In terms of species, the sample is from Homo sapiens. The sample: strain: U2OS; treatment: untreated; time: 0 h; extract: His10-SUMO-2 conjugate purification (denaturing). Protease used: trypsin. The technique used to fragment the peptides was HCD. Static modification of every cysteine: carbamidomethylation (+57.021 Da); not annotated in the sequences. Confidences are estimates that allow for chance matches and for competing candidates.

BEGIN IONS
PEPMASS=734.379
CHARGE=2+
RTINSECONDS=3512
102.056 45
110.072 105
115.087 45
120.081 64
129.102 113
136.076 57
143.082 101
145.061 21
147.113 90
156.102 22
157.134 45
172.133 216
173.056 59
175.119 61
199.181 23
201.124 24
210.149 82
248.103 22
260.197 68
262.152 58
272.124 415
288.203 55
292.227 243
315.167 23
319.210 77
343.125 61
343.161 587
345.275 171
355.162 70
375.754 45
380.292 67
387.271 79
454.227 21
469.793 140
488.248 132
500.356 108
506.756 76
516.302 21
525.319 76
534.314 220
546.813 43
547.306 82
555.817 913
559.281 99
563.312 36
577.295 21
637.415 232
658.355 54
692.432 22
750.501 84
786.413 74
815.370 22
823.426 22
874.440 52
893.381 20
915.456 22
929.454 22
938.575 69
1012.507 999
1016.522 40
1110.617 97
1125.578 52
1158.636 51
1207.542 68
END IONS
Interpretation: (+43.01)-VEALPEQVAPESR - very strong, 99%
Mods: carbamylation on the N-terminus | Elemental formula: C62H102N18O23 | Monoisotopic mass: 1466.7365 Da | Source protein: Nucleus accumbens-associated protein 1 (NACC1, Q96RE7) | Location: 319-331
What each peak is:
175.12	y1
262.15	y2
488.25	y4
559.28	y5
658.36	y6
786.41	y7
915.46	y8
1012.51	y9
506.76	y9^2+
1125.58	y10
143.08	b1
272.12	b2
343.16	b3
115.09	a1
315.17	a3
355.16	internal-PEQ
454.23	internal-PEQV
102.06	immonium E